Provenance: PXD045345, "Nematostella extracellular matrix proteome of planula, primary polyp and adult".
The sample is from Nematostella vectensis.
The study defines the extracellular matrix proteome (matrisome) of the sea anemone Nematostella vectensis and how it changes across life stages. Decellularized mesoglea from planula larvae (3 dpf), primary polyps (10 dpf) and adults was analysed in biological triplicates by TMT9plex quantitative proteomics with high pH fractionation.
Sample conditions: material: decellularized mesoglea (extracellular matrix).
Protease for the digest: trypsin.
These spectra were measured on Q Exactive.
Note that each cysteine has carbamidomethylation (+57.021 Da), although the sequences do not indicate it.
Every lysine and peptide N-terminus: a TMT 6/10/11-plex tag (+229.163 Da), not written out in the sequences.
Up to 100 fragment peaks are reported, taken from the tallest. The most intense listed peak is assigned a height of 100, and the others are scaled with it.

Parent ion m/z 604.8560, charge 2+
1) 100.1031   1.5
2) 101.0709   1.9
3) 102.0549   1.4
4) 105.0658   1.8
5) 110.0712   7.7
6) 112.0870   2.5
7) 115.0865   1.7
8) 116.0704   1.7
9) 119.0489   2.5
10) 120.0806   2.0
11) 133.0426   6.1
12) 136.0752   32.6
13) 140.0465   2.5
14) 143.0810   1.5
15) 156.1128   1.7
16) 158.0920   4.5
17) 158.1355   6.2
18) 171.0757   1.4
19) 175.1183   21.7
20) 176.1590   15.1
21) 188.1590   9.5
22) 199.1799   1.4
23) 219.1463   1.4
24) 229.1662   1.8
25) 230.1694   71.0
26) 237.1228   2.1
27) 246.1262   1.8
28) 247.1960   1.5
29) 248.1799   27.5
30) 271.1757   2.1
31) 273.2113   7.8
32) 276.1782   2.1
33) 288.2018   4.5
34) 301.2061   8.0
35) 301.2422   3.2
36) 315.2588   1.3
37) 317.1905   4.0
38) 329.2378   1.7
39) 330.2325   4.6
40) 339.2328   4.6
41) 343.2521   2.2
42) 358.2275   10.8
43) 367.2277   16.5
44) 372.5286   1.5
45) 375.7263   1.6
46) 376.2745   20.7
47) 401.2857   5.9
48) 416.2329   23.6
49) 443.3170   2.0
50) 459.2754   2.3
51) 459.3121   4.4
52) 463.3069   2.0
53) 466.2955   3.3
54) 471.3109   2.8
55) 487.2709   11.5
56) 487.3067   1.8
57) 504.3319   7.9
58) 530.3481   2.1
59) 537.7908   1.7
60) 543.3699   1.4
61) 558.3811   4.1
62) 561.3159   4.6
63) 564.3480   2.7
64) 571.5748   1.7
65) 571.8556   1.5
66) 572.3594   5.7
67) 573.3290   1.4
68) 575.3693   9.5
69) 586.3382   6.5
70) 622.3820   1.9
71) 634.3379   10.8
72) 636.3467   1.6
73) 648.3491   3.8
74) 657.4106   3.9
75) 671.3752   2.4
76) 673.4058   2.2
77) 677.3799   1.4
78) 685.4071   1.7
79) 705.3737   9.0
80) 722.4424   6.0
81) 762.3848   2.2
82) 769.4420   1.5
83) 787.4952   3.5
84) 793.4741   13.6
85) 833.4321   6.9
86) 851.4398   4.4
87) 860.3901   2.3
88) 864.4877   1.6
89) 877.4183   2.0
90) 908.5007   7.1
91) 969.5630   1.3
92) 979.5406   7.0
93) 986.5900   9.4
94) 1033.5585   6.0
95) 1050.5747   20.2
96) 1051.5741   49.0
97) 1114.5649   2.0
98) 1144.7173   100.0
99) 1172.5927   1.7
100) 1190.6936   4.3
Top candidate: ADAFAQK (confident)
Monoisotopic mass: 1207.6967 Da; Precursor error: +0.6 ppm; Matched intensity: 30%; Bonds covered: 6 of 6; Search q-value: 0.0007; Protein's organism: Nematostella vectensis; Precursor neutral mass: 1207.697 Da
Peak annotations:
mz,ion
376.2745,y1
504.3319,y2
575.3693,y3
722.4424,y4
793.4741,y5
908.5007,y6
301.2061,b1
416.2329,b2
487.2709,b3
634.3379,b4
705.3737,b5
833.4321,b6
487.3067,y2-NH3
273.2113,a1
459.2754,a3
677.3799,a5
101.0709,Imm-Q
120.0806,Imm-F
230.1694,intact tag